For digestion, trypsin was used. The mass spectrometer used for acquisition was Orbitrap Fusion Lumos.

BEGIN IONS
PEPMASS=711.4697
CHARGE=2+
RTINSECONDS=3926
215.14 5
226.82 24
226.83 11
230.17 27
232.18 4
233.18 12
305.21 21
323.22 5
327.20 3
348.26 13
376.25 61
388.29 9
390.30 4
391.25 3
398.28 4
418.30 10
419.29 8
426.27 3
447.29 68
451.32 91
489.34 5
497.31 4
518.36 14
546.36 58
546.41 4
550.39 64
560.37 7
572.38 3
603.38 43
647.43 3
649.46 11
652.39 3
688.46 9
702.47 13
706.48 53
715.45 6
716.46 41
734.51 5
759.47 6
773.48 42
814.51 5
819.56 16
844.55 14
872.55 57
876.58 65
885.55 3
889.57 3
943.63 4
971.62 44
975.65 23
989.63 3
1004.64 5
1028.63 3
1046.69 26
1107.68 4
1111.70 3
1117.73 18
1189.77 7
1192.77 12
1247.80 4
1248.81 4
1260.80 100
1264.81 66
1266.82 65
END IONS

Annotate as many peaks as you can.
tag ion at 305.21, int VGLG at 327.20, a1+ at 348.26, b1+ at 376.25, a2+ at 419.29, b2+ at 447.29, y1+ at 451.32, a3+ at 518.36, b3+ at 546.36, y2+ at 550.39, b4+ at 603.38, y3+ at 649.46, y4-H2O+ at 688.46, precursor-H2O++ at 702.47, y4+ at 706.48, b5+ at 716.46, b6+ at 773.48, y5+ at 819.56, a7+ at 844.55, b7+ at 872.55, y6+ at 876.58, a8+ at 943.63, b8+ at 971.62, y7+ at 975.65, y8+ at 1046.69

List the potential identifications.
[TMTpro]-AAVGLGVVK[TMTpro]
Conf.: 99%
Alternative assignments: nothing close
Apparently also in the isolation window: [TMTpro]-IAAQALVK[TMTpro], charge 2, m/z 711.47; its peaks: b2+ at 489.34, b3+ at 560.37, y4+ at 734.51, b5+ at 759.47, y7+ at 1004.64